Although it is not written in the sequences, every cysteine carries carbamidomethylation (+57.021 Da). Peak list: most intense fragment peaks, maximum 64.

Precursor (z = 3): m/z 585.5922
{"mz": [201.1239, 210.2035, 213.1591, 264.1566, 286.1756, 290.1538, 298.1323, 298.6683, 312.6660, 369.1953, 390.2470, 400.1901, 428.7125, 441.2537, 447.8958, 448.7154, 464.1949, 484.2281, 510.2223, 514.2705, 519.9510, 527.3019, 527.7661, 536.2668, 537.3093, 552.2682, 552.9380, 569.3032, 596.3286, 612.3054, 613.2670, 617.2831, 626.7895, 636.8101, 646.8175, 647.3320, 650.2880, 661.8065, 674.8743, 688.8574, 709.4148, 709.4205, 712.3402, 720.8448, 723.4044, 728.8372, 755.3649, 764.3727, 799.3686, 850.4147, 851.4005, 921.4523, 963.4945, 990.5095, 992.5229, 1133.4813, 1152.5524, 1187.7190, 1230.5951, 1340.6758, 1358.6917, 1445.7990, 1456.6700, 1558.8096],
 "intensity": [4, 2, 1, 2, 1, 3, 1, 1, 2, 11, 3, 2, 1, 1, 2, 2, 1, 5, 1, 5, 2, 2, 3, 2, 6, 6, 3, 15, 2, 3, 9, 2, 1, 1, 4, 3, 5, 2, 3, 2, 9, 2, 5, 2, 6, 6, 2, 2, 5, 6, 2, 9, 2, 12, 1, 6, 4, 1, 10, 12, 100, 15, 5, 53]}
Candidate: SIPRDPS(ph)DLS(ph)HSRK 90%
Elemental formula: C66H113N23O29P2
Calculated mass: 1753.7550 Da
Precursor mass error: -0.1 ppm
Intensity explained: 15%
Backbone bonds with an ion: 4 of 13
Organism: Homo sapiens
Identified fragments: 569.3032 -> b5, 709.4148 -> y6-H3PO4, 850.4147 -> b8-H3PO4, 728.8372 -> y12-H3PO4^2+, 1456.6700 -> y12-H3PO4, 201.1239 -> b2, 390.2470 -> y3, 552.9380 -> p-H3PO4^3+, 596.3286 -> y5-H3PO4, 963.4945 -> b9-H3PO4, 527.3019 -> y4, 264.1566 -> y4^2+, 298.6683 -> y5-H3PO4^2+

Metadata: Derived from Homo sapiens. Protein digestion was performed with trypsin. Tandem mass spectra were obtained on Q Exactive HF-X. The software merged each recognised isotope cluster into one peak at charge 1.